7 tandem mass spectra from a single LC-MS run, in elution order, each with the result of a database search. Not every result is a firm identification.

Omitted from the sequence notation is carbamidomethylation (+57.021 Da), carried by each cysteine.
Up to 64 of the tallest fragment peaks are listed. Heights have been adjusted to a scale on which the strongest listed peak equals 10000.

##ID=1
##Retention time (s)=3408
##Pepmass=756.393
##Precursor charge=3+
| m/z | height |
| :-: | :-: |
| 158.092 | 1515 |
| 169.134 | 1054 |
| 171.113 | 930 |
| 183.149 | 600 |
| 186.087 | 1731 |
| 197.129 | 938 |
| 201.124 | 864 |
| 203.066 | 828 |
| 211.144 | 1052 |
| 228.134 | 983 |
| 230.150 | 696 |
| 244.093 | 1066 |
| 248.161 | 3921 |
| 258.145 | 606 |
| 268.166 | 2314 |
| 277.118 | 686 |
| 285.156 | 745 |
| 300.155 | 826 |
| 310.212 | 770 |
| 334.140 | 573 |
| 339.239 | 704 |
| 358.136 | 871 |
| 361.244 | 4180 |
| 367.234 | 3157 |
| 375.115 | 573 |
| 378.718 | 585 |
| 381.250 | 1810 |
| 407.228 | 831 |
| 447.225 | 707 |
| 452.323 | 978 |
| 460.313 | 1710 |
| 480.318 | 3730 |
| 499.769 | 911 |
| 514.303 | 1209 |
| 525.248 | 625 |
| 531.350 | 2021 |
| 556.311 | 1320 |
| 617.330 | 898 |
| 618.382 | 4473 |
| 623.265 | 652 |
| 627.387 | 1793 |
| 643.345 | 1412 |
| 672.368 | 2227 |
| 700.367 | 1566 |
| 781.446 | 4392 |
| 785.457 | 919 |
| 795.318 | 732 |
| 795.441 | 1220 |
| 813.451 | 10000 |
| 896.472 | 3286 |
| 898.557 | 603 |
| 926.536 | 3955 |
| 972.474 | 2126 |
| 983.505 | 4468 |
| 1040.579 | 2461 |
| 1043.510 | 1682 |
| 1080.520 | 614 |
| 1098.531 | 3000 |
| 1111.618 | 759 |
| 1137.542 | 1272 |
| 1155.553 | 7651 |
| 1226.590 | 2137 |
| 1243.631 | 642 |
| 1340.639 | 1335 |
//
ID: IPVAVFEGINAGDSDYSAVITK with an M+1 precursor [0.90]
Peak identities: 248.161 [y2], 361.244 [y3], 460.313 [y4], 531.350 [y5], 618.382 [y6], 781.446 [y7], 896.472 [y8], 983.505 [y9], 1098.531 [y10], 1155.553 [y11], 1226.590 [y12], 1340.639 [y13], 211.144 [b2], 310.212 [b3], 381.250 [b4], 480.318 [b5], 627.387 [b6], 813.451 [b8], 926.536 [b9], 1040.579 [b10], 1111.618 [b11], 230.150 [y2-H2O], 1080.520 [y10-H2O], 1137.542 [y11-H2O], 795.441 [b8-H2O], 183.149 [a2], 452.323 [a5], 785.457 [a8], 158.092 [int NA-CO], 169.134 [int PV-CO], 171.113 [int VA], 186.087 [int NA], 197.129 [int PV], 203.066 [int DS], 228.134 [int IN], 244.093 [int AGD], 258.145 [int SAV], 268.166 [int PVA], 277.118 [int FE], 285.156 [int GIN], 300.155 [int EGI], 334.140 [int FEG], 358.136 [int NAGD], 367.234 [int PVAV], 375.115 [int GDSD], 447.225 [int AVFE], 514.303 [int PVAVF], 643.345 [int PVAVFE]

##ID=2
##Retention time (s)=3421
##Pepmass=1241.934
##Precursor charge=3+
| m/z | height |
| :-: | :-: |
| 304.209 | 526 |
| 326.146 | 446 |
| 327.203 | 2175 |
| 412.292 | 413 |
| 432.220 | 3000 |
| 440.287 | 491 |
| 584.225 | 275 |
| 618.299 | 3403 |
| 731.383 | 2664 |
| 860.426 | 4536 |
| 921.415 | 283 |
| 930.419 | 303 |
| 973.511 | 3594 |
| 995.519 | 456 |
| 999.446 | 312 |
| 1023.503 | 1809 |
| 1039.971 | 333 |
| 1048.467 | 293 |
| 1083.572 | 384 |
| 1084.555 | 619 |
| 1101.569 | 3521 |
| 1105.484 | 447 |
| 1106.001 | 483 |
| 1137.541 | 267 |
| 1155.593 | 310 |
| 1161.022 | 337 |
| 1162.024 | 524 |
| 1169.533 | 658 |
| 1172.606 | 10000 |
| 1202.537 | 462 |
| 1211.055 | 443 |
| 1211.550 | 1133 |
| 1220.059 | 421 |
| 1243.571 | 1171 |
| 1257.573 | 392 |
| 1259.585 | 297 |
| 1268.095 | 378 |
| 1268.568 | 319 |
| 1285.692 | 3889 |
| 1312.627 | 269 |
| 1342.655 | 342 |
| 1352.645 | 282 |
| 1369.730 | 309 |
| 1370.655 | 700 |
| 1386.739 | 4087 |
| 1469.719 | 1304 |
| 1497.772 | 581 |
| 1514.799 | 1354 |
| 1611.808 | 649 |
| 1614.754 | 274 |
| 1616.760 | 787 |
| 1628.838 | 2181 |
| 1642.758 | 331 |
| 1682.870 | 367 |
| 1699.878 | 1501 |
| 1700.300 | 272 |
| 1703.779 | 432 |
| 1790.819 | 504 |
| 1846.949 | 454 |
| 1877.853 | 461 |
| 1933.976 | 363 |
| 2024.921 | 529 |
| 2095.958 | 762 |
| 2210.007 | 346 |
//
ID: LVNLGCATGHPSYVM(+15.99)SSSFANQTIAQIELWQER [0.99]
Peak identities: 432.220 [y3], 618.299 [y4], 731.383 [y5], 860.426 [y6], 973.511 [y7], 1101.569 [y8], 1172.606 [y9], 1285.692 [y10], 1386.739 [y11], 1514.799 [y12], 1628.838 [y13], 1699.878 [y14], 1846.949 [y15], 1933.976 [y16], 1642.758 [y29++], 327.203 [b3], 440.287 [b4], 1023.503 [b10], 1370.655 [b13], 1469.719 [b14], 1616.760 [b15], 1703.779 [b16], 1790.819 [b17], 1877.853 [b18], 2024.921 [b19], 2095.958 [b20], 2210.007 [b21], 1169.533 [b22++], 1220.059 [b23++], 1497.772 [y12-NH3], 1611.808 [y13-NH3], 1352.645 [b13-H2O], 930.419 [b18-H2O++], 1039.971 [b20-NH3++], 1161.022 [b22-NH3++], 1211.055 [b23-H2O++], 1211.550 [b23-NH3++], 1268.095 [b24-NH3++], 412.292 [a4], 1342.655 [a13]

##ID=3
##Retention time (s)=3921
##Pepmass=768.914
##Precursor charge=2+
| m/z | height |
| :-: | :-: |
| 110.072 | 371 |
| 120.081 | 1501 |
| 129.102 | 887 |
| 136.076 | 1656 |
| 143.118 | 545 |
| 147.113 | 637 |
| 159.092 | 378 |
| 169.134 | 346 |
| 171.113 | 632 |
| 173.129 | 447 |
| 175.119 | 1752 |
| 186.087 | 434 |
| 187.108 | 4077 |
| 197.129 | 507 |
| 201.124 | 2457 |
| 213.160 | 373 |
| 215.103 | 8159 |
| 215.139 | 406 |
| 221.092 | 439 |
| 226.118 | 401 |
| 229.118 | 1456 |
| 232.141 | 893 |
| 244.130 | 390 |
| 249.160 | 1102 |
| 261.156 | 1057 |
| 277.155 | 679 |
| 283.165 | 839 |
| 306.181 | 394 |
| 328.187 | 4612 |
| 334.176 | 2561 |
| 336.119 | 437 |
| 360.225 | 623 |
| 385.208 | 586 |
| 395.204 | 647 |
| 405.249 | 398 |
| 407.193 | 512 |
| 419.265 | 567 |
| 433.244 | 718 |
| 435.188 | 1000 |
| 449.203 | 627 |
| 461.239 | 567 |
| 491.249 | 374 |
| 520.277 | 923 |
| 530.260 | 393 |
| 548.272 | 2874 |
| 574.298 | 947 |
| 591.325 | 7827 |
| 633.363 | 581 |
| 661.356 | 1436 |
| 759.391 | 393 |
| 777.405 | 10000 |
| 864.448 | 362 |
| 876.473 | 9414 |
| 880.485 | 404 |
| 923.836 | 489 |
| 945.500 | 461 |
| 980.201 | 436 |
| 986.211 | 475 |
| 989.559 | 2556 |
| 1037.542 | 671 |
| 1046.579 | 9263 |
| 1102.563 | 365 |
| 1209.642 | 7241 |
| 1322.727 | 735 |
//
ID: DVIYGIVWPVYGR [0.99]
Peak identities: 175.119 [y1], 232.141 [y2], 395.204 [y3], 591.325 [y5], 777.405 [y6], 876.473 [y7], 989.559 [y8], 1046.579 [y9], 1209.642 [y10], 1322.727 [y11], 215.103 [b2], 328.187 [b3], 491.249 [b4], 548.272 [b5], 661.356 [b6], 574.298 [y5-NH3], 530.260 [b5-H2O], 187.108 [a2], 520.277 [a5], 633.363 [a6], 143.118 [int GI-CO], 169.134 [int PV-CO], 171.113 [int GI], 197.129 [int PV], 213.160 [int VI], 221.092 [int YG], 249.160 [int IY-CO], 277.155 [int IY], 334.176 [int IYG], 433.244 [int VIYG], 136.076 [imm Y], 159.092 [imm W]

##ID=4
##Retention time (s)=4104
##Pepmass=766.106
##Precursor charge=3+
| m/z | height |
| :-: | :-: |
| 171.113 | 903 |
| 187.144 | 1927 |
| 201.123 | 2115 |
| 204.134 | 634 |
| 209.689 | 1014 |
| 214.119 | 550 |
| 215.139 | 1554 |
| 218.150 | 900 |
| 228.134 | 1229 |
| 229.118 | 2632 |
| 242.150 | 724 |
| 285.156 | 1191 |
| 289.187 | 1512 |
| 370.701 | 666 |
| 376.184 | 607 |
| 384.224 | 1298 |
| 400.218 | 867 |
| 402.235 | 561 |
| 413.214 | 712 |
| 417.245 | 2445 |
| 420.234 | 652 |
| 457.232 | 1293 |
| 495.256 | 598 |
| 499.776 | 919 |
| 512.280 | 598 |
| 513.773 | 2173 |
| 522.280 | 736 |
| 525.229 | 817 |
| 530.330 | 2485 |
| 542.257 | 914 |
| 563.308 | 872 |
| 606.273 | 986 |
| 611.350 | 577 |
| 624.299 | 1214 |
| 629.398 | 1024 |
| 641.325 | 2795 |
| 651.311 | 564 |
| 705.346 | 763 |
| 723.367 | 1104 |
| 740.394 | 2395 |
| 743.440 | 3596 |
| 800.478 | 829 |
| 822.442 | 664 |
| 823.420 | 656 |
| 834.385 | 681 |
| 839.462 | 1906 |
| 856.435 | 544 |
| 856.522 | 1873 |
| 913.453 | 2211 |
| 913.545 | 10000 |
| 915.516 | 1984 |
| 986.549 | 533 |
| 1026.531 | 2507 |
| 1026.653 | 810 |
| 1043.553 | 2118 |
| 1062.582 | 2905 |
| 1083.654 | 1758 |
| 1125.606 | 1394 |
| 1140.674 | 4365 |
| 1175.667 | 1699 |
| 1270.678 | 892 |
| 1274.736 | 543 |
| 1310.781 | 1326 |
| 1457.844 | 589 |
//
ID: VEAGANVVVFGLGGIGLNVIQAAK [0.99]
Peak identities: 218.150 [y2], 289.187 [y3], 417.245 [y4], 530.330 [y5], 629.398 [y6], 743.440 [y7], 856.522 [y8], 913.545 [y9], 1083.654 [y11], 1140.674 [y12], 1310.781 [y14], 1457.844 [y15], 229.118 [b2], 542.257 [b6], 641.325 [b7], 740.394 [b8], 839.462 [b9], 1043.553 [b11], 1270.678 [b14], 400.218 [y4-NH3], 525.229 [b6-NH3], 624.299 [b7-NH3], 723.367 [b8-NH3], 822.442 [b9-NH3], 1026.531 [b11-NH3], 201.123 [a2], 171.113 [int GL], 214.119 [int NV], 228.134 [int LN], 242.150 [int IQ], 285.156 [int ANV], 384.224 [int ANVV]

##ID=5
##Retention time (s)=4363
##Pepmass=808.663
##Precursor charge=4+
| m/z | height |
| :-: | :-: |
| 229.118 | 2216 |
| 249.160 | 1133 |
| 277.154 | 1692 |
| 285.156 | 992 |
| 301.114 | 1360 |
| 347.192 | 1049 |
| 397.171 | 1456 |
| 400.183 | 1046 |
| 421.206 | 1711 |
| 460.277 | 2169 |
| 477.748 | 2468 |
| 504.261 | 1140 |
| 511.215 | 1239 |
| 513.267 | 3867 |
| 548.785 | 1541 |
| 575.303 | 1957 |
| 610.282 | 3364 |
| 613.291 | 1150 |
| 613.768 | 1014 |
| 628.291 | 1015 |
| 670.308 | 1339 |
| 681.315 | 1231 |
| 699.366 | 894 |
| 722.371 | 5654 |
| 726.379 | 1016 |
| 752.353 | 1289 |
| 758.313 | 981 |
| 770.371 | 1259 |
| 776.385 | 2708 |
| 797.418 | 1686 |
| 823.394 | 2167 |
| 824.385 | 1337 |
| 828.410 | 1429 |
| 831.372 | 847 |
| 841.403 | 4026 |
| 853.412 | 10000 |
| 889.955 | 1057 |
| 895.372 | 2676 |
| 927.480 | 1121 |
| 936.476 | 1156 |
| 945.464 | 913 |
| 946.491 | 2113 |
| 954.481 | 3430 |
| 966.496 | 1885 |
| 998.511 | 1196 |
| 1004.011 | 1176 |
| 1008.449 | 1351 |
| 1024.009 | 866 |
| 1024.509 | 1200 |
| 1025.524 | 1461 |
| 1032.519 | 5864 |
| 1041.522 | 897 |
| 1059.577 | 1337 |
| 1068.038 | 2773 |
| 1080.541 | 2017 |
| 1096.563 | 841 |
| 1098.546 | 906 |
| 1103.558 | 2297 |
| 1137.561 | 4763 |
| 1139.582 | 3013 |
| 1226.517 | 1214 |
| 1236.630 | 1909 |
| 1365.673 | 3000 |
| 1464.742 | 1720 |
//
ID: none found

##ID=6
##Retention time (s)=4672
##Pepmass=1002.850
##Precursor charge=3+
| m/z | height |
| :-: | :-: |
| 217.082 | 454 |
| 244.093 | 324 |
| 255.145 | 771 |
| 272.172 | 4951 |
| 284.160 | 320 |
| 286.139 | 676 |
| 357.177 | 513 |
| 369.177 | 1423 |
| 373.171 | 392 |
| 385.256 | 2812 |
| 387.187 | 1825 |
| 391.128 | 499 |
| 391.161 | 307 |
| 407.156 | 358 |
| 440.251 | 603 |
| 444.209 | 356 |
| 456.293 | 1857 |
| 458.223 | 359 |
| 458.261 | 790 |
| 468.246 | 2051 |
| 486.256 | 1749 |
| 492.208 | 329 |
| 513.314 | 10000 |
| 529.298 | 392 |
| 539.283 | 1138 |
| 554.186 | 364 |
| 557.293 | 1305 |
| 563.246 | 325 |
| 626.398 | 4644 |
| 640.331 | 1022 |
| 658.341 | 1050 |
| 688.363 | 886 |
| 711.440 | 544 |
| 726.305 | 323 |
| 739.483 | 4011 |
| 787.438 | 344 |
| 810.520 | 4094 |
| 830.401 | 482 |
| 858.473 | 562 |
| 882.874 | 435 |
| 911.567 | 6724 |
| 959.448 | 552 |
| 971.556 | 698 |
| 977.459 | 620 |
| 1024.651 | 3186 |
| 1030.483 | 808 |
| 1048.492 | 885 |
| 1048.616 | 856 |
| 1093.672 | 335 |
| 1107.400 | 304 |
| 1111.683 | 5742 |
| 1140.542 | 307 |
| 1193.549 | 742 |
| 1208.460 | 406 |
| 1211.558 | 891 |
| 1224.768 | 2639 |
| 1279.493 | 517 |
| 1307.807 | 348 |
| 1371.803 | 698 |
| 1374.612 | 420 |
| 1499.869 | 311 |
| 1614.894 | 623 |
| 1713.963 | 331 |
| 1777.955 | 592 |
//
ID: unknown

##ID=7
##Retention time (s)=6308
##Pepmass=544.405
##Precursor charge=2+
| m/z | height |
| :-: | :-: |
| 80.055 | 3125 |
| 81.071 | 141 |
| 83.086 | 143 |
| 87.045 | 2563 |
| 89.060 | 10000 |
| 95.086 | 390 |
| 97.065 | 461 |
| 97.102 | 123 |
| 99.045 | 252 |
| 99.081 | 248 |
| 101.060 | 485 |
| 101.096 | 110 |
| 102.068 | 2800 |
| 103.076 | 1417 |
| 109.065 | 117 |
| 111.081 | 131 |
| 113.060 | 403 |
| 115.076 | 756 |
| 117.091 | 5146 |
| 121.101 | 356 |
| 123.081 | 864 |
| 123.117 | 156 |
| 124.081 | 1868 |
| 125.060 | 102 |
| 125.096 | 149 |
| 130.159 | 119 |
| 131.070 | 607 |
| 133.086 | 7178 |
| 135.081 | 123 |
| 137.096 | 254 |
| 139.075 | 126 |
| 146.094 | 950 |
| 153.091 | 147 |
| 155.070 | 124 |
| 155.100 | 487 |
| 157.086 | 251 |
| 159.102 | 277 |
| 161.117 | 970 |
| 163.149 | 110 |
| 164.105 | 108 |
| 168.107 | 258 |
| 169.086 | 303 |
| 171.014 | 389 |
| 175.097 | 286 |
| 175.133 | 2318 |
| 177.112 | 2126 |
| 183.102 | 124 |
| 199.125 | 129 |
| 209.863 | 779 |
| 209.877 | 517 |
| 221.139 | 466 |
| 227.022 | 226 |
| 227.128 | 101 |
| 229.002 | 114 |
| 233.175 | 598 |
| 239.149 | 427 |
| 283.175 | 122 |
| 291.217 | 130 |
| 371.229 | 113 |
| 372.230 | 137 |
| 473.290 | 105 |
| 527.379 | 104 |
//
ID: no reliable match

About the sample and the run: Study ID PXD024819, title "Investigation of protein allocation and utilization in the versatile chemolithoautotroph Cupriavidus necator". The biological material was derived from Cupriavidus necator H16. The study asks how the chemolithoautotroph Cupriavidus necator H16 allocates its proteome across growth conditions. Cells were grown in chemostats limited by fructose, formate, succinate or ammonium, with the dilution (growth) rate raised stepwise from 0.05 to 0.25 per hour. Steady-state proteomes were quantified label-free and used to constrain a resource balance analysis model. Experimental condition: strain: H16 (DSM 428); genome: GCA_000009285.2; material: whole cells; setting: chemostat steady state; medium: minimal medium, ammonium limitation (fructose carbon source); dilution rate: 0.20 per hour. The protease here was trypsin. Spectra were recorded on Q Exactive HF using HCD fragmentation.